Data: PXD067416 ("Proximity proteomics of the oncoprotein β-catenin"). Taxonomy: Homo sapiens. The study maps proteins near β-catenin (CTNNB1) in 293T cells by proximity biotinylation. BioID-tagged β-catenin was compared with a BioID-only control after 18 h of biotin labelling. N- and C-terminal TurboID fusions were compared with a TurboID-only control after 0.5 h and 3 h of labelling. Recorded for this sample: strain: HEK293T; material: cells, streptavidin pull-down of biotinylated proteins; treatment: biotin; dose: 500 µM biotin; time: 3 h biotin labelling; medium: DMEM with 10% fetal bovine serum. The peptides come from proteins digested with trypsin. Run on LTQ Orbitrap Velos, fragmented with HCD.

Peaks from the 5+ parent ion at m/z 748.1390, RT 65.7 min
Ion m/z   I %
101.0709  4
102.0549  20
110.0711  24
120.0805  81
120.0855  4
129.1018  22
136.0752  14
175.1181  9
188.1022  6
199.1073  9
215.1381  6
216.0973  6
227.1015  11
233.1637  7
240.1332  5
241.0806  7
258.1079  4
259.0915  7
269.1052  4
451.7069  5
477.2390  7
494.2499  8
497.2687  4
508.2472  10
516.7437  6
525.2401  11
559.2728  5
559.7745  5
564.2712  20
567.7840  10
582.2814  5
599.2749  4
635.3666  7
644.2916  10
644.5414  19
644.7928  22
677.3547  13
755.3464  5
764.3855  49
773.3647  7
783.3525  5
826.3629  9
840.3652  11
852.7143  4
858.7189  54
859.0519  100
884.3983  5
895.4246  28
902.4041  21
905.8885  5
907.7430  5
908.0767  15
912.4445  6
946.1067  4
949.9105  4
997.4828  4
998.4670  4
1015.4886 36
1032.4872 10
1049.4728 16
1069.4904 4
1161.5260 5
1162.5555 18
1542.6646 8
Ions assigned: immonium Q at 101.07, immonium E at 102.05, immonium H at 110.07, immonium F at 120.08, y1 at 175.12, int. PE-CO at 199.11, int. PE at 227.10, b2-H2O at 240.13, int. EE-H2O at 241.08, int. EQ at 258.11, int. EE at 259.09, int. HM at 269.11, b7 2+ at 451.71, y5 at 477.24, b4-H2O at 497.27, b8 2+ at 508.25, y10 2+ at 516.74, y6 at 564.27, int. PESER at 599.27, y7 at 677.35, b6-H2O at 755.35, y8 at 764.39, b6 at 773.36, y21 3+ at 783.35, y22 3+ at 826.36, y23 3+ at 858.72, y23 3+ M+1 at 859.05, b7-H2O at 884.40, y9 at 895.42, b7 at 902.40, y24 3+ at 907.74, y24 3+ M+1 at 908.08, b8-H2O at 997.48, b8-NH3 at 998.47, b8 at 1015.49, y10 at 1032.49, y11 at 1161.53, b9 at 1162.56
Peptide: KEKEEEELFPESERPEMLSEQEHMSISGSSAR as its M+1 isotope, fair, 70%; alternatively KEKEEEELFPESERPEMLSEQ(+0.98)EHMSISGSSAR, speculative, 10%; alternatively something unlisted, speculative, 20%
Deamidation and a 13C precursor both add about 1 Da.